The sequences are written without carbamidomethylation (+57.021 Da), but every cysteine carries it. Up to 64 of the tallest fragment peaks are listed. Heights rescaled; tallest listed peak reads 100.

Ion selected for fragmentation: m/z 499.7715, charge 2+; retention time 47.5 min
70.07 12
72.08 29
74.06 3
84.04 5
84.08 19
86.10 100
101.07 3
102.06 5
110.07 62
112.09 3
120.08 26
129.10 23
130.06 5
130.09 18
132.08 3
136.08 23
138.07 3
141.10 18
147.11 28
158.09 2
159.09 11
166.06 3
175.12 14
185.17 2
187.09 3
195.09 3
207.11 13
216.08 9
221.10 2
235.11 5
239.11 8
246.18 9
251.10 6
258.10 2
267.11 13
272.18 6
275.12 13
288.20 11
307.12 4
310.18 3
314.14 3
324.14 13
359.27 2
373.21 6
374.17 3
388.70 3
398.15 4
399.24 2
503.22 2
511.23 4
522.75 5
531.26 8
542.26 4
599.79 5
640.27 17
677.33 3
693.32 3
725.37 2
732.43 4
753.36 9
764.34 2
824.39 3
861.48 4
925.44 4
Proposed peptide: HEMLEIVK (0.99)
Modified residues: none | Elemental formula: C44H75N11O13S | Mass error: +1.8 ppm | Share of listed intensity explained: 58% | Order not shown by the fragments: none
Peak assignments: 86.10 (Imm-L/I) | 110.07 (Imm-H) | 72.08 (Imm-V) | 147.11 (y1) | 129.10 (y1-H2O) | 84.08 (Imm-K-NH3) | 130.09 (y1-NH3) | 640.27 (b5) | 267.11 (b2) | 753.36 (b6) | 246.18 (y2) | 239.11 (a2) | 84.04 (Imm-E-H2O) | 102.06 (Imm-E) | 861.48 (y7) | 732.43 (y6) | 511.23 (b4) | 398.15 (b3) | 374.17 (internal-EML) | 725.37 (a6) | 503.22 (internal-EMLE) | 359.27 (y3)

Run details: Digestion was done with trypsin. Instrument and fragmentation method: Q Exactive HF-X, HCD.